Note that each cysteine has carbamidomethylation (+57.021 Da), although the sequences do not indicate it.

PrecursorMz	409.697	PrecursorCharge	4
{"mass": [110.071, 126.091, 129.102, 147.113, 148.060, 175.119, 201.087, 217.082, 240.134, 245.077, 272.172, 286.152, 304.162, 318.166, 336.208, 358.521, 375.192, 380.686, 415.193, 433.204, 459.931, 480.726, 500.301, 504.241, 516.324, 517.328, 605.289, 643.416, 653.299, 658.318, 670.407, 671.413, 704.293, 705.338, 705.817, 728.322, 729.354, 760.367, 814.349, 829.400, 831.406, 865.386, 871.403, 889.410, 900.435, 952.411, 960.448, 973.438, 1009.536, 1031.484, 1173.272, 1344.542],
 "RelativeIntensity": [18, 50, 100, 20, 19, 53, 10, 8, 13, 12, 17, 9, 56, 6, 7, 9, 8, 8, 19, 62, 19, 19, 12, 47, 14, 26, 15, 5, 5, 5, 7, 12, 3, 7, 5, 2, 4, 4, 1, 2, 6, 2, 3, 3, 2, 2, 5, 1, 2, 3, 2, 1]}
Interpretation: KQKEMDEAATAEER [secure]
Mods: none; Chemical formula: C65H110N20O27S; Calculated mass: 1634.7570 Da; Intensity explained: 48%; Species: Homo sapiens; Neutral mass: 1634.759 Da; Residues the ladder does not order: K1-D6
Peak annotations:
ion	m/z
y1	175.119
y2	304.162
y3	433.204
y4	504.241
y5	605.289
b6	760.367
b6^2	380.686
b7	889.410
b8	960.448
b8^2	480.726
b9	1031.484
y2-H2O	286.152
y3-H2O	415.193
y6-H2O	658.318
y7-H2O	729.354
b2-NH3	240.134
b7-H2O	871.403
internal-EA	201.087
internal-DE-CO	217.082
internal-DE	245.077

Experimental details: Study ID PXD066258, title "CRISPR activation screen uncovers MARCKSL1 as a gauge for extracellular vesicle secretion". The biological material was derived from Homo sapiens. The enzyme used for digestion was trypsin. Fragmentation by HCD.